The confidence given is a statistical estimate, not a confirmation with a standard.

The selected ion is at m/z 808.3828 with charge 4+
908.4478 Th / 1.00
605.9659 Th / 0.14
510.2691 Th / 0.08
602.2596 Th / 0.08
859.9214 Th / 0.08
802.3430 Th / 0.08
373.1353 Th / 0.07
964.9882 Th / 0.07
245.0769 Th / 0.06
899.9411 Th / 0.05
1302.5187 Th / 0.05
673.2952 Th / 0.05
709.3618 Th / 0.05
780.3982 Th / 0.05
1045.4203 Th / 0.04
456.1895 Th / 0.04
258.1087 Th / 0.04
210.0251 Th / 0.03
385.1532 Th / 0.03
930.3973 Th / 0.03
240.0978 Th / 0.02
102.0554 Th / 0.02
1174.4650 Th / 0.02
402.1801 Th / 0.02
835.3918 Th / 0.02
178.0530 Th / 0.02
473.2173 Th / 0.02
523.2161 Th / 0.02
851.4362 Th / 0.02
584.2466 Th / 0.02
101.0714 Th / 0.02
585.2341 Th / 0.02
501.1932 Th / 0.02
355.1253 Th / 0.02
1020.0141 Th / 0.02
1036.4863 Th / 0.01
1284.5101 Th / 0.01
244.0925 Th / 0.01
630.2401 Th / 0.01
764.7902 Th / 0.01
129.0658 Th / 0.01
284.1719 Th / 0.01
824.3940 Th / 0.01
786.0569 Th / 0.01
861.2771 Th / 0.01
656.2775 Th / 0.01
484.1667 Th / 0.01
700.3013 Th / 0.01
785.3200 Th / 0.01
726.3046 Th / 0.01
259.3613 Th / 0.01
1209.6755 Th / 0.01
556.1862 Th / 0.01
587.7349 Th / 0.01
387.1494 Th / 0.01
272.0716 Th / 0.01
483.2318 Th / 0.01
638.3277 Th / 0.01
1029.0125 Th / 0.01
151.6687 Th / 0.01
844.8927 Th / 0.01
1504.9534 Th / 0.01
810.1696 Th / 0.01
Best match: QC(cam)LAEAEQDEQLPPELQEEAAAAAQPEHK
Confidence: confident
Monoisotopic mass: 3229.4834 Da
Precursor mass error: +5.8 ppm
Share of listed intensity explained: 88%
Backbone bonds with an ion: 17 of 28
Organism: Homo sapiens
Observed mass: 3229.502 Da
Residues whose order the peaks leave open: Q1-L3, P14-A21, P26-E27, H28-K29
Assignments:
- 101.0714: a1+
- 102.0554: immonium E
- 240.0978: int. EQ-H2O
- 244.0925: int. QD
- 245.0769: int. DE
- 258.1087: int. EQ
- 272.0716: b2-NH3+
- 284.1719: y2+
- 355.1253: int. EQD-H2O
- 373.1353: int. EQD
- 385.1532: b3-NH3+
- 387.1494: int. QEE
- 402.1801: b3+
- 456.1895: b4-NH3+
- 473.2173: b4+
- 501.1932: int. QDEQ
- 510.2691: y4+
- 584.2466: b5-H2O+
- 585.2341: b5-NH3+
- 602.2596: b5+
- 605.9659: y17+++
- 638.3277: y5+
- 656.2775: b6-NH3+
- 673.2952: b6+
- 709.3618: y6+
- 780.3982: y7+
- 785.3200: b7-NH3+
- 802.3430: b7+
- 851.4362: y8+
- 859.9214: y16++
- 899.9411: y17-NH3++
- 908.4478: y17++
- 930.3973: b8+
- 964.9882: y18++
- 1020.0141: y19-H2O++
- 1029.0125: y19++
- 1045.4203: b9+
- 1174.4650: b10+
- 1284.5101: b11-H2O+
- 1302.5187: b11+

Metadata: The sample was obtained from Homo sapiens. Deep site-specific mapping of SUMO2/3 acceptor lysines in human U2OS cells using a lysine-deficient (K0) SUMO enrichment strategy, with analysis of co-modification by phosphorylation and other PTMs. Replicate preparations in several series were analysed both unfractionated and as peptide fractions. Sample conditions: strain: U2OS; material: cells; method: Q Exactive HF; fraction: F1. Proteins were digested with trypsin. The fragmentation method was HCD.